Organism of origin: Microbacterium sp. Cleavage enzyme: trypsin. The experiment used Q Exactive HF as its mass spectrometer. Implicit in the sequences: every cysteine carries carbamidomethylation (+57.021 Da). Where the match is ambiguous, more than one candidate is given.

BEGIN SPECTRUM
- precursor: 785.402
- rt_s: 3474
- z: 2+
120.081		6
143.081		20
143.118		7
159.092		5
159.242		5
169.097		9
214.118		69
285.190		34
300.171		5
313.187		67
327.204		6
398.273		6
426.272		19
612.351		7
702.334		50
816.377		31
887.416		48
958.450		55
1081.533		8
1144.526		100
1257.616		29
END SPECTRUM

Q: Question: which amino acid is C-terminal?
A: R (arginine).

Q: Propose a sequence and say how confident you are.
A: {"AAAVIWAANPGMQGGR": "firm, 99%"}

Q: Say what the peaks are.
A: 702.334 -> y7 | 816.377 -> y8 | 887.416 -> y9 | 958.450 -> y10 | 1144.526 -> y11 | 1257.616 -> y12 | 143.081 -> b2 | 214.118 -> b3 | 313.187 -> b4 | 426.272 -> b5 | 612.351 -> b6 | 285.190 -> a4 | 398.273 -> a5 | 300.171 -> internal-IW | 159.092 -> immonium W